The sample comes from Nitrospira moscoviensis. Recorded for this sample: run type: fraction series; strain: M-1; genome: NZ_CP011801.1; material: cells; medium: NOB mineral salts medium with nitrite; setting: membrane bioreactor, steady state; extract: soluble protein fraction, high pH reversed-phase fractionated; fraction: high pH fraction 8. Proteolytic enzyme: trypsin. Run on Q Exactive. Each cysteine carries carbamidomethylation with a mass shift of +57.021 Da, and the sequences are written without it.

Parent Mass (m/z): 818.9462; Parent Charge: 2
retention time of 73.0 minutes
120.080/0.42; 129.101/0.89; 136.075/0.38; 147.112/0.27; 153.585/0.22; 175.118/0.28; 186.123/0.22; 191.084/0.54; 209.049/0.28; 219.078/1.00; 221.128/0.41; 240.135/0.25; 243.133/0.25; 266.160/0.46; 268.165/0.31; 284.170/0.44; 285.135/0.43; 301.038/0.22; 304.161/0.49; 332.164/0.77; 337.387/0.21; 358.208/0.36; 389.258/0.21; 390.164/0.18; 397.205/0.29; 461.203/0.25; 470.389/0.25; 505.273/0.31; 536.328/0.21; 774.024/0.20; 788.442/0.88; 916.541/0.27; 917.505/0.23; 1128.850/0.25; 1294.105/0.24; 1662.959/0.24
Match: M[Oxidation]ALELFKPFIFHK (99%)
Molecular formula: C81H121N17O17S; Precursor mass error: -4.2 ppm; Intensity explained: 55%; Backbone bonds with an ion: 7 of 12; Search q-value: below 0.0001; From protein: DNA-directed RNA polymerase subunit beta' (rpoC, A0A0K2G9J9); Taxon: Nitrospira moscoviensis; Neutral mass: 1635.878 Da
Peak labels: {"y1": 147.112, "y2": 284.170, "y6": 788.442, "y7": 916.541, "b2": 219.078, "b3": 332.164, "b4": 461.203, "y1-H2O": 129.101, "y2-H2O": 266.160, "b3-CH4SO": 268.165, "b4-CH4SO": 397.205, "a2": 191.084, "internal PFI": 358.208, "imm F": 120.080}